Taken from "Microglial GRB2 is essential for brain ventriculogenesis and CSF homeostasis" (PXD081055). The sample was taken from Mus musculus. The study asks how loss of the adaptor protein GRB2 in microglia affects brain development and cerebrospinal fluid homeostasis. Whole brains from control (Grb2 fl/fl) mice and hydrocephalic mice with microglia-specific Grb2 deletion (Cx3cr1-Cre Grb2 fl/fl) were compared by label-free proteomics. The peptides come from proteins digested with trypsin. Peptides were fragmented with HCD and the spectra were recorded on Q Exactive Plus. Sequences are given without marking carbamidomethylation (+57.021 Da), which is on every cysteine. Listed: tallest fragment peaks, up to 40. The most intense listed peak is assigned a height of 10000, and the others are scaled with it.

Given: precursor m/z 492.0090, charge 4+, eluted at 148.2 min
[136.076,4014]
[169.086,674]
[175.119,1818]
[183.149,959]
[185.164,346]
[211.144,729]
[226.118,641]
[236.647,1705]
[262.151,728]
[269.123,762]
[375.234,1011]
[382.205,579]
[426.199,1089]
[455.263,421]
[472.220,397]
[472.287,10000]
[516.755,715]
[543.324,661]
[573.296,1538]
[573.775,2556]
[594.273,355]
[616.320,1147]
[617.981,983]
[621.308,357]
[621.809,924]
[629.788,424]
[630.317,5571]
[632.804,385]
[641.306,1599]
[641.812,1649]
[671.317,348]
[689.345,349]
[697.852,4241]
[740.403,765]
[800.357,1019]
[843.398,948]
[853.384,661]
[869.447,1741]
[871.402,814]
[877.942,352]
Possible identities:
- LPNGLVIASLENYAPLSR plus a calcium ion in place of two protons (+37.947 Da), site not determined 90%
Taxon: Mus musculus
What each peak is:
- 472.287: y4
- 136.076: immonium Y
- 175.119: y1
- 236.647: y4++
- 375.234: y3
- 183.149: a2
- 269.123: int. PNG
- 211.144: b2
- 262.151: y2
- 543.324: y5
- 382.205: b4
- 629.788: y11++
- 455.263: y4-NH3
- 594.273: y10++
- 877.942: y16++